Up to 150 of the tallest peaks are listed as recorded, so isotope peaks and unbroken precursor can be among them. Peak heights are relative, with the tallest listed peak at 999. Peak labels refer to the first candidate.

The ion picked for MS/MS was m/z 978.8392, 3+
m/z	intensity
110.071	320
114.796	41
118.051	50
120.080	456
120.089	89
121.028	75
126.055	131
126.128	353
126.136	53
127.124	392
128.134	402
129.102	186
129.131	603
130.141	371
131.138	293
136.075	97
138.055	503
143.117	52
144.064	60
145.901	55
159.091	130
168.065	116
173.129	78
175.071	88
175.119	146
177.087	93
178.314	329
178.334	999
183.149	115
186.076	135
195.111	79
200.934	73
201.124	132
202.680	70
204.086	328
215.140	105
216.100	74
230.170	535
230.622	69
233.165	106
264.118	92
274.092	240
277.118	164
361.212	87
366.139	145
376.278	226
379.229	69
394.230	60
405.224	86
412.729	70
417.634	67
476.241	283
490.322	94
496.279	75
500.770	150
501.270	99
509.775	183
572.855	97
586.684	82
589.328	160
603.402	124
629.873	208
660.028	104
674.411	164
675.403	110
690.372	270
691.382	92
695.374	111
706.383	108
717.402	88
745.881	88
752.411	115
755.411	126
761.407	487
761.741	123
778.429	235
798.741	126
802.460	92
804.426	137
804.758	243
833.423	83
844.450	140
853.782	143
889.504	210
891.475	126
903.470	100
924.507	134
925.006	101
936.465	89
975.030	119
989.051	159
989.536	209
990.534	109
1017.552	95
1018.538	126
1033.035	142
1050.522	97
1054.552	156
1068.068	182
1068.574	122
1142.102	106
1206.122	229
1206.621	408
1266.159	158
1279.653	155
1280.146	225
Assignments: 120.08 (Imm-F), 126.13 (reporter ion), 126.14 (reporter ion), 127.12 (reporter ion), 128.13 (reporter ion), 129.13 (reporter ion), 130.14 (reporter ion), 131.14 (reporter ion), 177.09 (y2), 230.17 (intact tag), 264.12 (y3), 500.77 (b7-H2O++), 501.27 (b7-H2O++ iso1), 509.78 (b7++), 745.88 (b11++), 889.50 (b6), 924.51 (b12++), 925.01 (b12++ iso1), 1018.54 (b7), 1068.07 (b15++), 1068.57 (b15++ iso1), 1206.12 (b17++), 1206.62 (b17++ iso1), 1279.65 (b18++), 1280.15 (b18++ iso1)
Sequence: MDLTAK(tmt)ELTEEK(tmt)ESAFEFLSSA
Estimated probability: 90%
Other candidates: -
Molecular formula: C124[13C]8H210N26[15N]2O44S | Monoisotopic mass: 2933.4986 Da | Error: -0.9 ppm | Matched intensity: 34% | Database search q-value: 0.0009 | Protein: Malate dehydrogenase, cytoplasmic (MDH1, P40925) | Residues: 313-334 | Organism: Homo sapiens

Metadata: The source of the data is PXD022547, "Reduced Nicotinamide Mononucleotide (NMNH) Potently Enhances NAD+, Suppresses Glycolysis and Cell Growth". Species sampled: Homo sapiens. Sample conditions: material: cultured cells. Digestion: trypsin. Note that the data were acquired on Orbitrap Fusion Lumos with HCD fragmentation.